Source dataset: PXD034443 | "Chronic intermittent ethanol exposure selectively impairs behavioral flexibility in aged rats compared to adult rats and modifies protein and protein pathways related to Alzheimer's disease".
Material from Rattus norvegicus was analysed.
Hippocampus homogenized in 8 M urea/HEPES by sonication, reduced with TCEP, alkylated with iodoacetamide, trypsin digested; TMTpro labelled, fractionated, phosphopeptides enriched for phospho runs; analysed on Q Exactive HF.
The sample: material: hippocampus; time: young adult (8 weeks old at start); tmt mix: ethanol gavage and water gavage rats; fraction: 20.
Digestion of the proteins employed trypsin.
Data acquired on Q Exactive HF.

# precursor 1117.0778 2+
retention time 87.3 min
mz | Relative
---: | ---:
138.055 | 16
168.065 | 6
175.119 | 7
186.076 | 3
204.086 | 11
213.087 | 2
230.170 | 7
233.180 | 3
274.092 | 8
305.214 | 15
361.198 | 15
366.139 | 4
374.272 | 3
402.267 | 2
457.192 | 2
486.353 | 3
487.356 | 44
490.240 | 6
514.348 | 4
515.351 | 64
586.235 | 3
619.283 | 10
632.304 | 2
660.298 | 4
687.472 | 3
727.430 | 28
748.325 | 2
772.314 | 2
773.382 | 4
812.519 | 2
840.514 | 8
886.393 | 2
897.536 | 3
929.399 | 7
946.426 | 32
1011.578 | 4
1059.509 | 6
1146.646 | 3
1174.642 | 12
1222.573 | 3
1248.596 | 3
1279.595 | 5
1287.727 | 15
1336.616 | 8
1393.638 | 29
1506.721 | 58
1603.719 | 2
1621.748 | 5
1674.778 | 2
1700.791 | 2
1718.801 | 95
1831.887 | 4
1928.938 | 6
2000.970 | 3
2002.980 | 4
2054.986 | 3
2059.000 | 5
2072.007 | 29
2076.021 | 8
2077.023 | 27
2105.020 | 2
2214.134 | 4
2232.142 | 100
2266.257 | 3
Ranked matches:
1. [TMTpro]-PIPDIGGGYIPTEEEWR - almost certain, 99%
Molecular formula: C96[13C]7H154N22[15N]2O31 | Monoisotopic mass: 2232.1387 Da | Bond coverage: 15 of 16 | Organism: Rattus norvegicus | Neutral mass: 2232.141 Da
Ions assigned: [(175.119, "y1"), (213.087, "internal PD"), (305.214, "tag ion"), (361.198, "y2"), (374.272, "a1"), (402.267, "b1"), (457.192, "internal PTEE"), (487.356, "a2"), (490.240, "y3"), (515.351, "b2"), (586.235, "internal PTEEE"), (619.283, "y4"), (660.298, "y11-NH3²⁺"), (727.430, "b4"), (748.325, "y5"), (772.314, "internal PTEEEW"), (812.519, "a5"), (840.514, "b5"), (897.536, "b6"), (929.399, "y7-NH3"), (946.426, "y7"), (1011.578, "b8"), (1059.509, "y8"), (1146.646, "a9"), (1174.642, "b9"), (1222.573, "y9"), (1279.595, "y10"), (1287.727, "b10"), (1336.616, "y11"), (1393.638, "y12"), (1506.721, "y13"), (1621.748, "y14"), (1700.791, "y15-H2O"), (1718.801, "y15"), (1831.887, "y16")]